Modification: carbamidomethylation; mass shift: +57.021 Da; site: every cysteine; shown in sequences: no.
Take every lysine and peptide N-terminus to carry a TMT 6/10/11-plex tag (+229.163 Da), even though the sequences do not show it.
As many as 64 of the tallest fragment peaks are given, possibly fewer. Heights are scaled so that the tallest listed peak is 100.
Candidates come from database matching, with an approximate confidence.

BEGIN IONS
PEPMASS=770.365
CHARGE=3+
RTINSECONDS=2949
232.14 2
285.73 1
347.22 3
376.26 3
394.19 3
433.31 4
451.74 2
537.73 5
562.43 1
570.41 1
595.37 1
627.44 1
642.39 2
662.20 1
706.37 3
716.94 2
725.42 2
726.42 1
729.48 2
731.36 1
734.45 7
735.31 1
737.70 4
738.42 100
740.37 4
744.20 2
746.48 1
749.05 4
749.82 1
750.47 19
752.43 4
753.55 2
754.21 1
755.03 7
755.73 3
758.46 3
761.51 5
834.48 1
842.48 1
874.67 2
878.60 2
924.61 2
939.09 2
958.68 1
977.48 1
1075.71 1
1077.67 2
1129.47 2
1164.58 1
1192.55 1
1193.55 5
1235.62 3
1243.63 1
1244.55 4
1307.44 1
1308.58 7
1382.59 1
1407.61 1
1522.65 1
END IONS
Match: GNIQLSYS(fo)DGDDCGHGK (very likely)
Modified residues: formylation on S8; Matched intensity: 51%; Cleavages seen: 6 of 16; Taxon: Homo sapiens; Order not shown by the fragments: G1-Q4, L5-S6, Y7-D9, G10-D12, C13-H15
Peak labels:
738.42: b5-17
734.45: y11^2
537.73: y8^2
433.31: y2
1235.62: b9
376.26: y1
394.19: y5^2
642.39: b4
1522.65: b12

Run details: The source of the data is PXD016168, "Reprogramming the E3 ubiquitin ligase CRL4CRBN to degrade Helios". Sample species: Homo sapiens. Conditions of this sample: run type: fraction series; strain: Jurkat; material: cells; health: T-cell acute lymphoblastic leukemia cell line; time: 4 hours; tmt channels: vehicle (DMSO) x3, ALV1 1 µM, ALV2 1 µM; fraction: 7. Digested with trypsin. Mass spectrometer: Orbitrap Fusion Lumos. Fragmentation method: CID. Low-resolution MS/MS; allow 0.5 m/z on fragment masses.